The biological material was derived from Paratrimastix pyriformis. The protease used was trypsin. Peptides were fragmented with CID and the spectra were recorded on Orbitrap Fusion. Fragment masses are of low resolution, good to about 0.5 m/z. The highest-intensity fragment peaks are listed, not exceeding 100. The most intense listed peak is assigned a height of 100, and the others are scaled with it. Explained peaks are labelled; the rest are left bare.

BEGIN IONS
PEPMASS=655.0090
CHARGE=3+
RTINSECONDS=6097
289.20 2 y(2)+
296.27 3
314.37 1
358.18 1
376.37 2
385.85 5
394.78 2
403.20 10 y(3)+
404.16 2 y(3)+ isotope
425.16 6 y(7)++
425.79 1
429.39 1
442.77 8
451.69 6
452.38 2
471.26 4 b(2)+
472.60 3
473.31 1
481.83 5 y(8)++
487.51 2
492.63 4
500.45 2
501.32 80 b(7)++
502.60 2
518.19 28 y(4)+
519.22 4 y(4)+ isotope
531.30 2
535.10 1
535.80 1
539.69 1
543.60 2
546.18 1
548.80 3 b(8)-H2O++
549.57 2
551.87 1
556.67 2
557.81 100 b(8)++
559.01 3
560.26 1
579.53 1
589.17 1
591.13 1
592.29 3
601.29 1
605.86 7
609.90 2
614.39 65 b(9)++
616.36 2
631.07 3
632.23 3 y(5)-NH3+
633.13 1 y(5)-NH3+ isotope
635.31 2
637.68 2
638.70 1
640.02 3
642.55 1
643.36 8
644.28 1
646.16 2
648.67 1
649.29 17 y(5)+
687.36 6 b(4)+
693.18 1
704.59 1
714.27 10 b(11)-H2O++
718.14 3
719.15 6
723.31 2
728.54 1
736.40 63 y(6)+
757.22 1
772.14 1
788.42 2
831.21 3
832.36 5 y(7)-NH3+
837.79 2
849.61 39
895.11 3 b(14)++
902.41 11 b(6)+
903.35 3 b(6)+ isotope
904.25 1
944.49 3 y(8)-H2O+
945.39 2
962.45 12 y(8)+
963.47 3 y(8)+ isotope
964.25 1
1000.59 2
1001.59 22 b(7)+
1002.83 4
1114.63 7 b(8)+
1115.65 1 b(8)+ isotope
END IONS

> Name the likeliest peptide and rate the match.
[TMT6plex]-QISETNVILSMDNNR
Posterior probability: 0.99

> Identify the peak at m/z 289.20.
m/z 289.20 is y(2)+: the last 2 residues (NR), charge 1+.